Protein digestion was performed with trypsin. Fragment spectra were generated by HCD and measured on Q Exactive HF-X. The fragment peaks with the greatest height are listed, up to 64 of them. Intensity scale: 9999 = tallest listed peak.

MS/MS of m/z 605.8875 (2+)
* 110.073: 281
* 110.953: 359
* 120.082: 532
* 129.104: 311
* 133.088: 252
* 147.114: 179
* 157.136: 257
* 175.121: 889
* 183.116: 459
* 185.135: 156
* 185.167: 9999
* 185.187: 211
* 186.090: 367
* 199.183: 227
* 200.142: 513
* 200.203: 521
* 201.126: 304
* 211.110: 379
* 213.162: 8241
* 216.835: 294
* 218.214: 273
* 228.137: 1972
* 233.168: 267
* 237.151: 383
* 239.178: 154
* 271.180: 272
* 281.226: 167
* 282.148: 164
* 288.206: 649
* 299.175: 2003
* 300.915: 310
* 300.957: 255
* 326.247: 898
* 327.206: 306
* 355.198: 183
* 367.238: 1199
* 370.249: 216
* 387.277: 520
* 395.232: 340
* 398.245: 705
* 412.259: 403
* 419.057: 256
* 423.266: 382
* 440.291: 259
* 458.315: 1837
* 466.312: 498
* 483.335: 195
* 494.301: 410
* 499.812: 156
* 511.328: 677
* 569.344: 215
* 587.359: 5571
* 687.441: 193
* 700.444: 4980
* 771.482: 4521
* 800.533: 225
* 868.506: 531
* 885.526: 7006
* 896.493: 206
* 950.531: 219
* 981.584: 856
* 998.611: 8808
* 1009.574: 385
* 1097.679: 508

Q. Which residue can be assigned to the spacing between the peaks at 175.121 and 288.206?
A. The residue mass of leucine or isoleucine (L/I) is 113.084, which matches the gap of 113.085.

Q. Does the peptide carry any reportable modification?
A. The answer is no.

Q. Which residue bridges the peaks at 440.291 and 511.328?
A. The gap comes to 71.037. The residue that fits is alanine (A), residue mass 71.037.

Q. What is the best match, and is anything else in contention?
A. LVLNAIEAVLR
Certainty: 0.99
Could also be: -

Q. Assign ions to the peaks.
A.
175.121: y1
185.167: a2
186.090: int NA
200.142: int LN-CO
213.162: b2
228.137: int LN
271.180: y2-NH3
288.206: y2
299.175: int LNA
326.247: b3
327.206: int VLN
370.249: y3-NH3
387.277: y3
398.245: int VLNA
412.259: int LNAI
423.266: b4-NH3
440.291: b4
458.315: y4
483.335: a5
494.301: b5-NH3
499.812: y9(2+)
511.328: b5
569.344: y5-H2O
587.359: y5
700.444: y6
771.482: y7
868.506: y8-NH3
885.526: y8
981.584: y9-NH3
998.611: y9
1097.679: y10

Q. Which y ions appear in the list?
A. y1, y2, y3, y4, y5, y6, y7, y8, y9 and y10.

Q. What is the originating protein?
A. Zinc metalloprotease (rseP, A0AB35G0J0, Leuconostoc gelidum), residues 374 to 384; number of other genes with the same peptide: 2.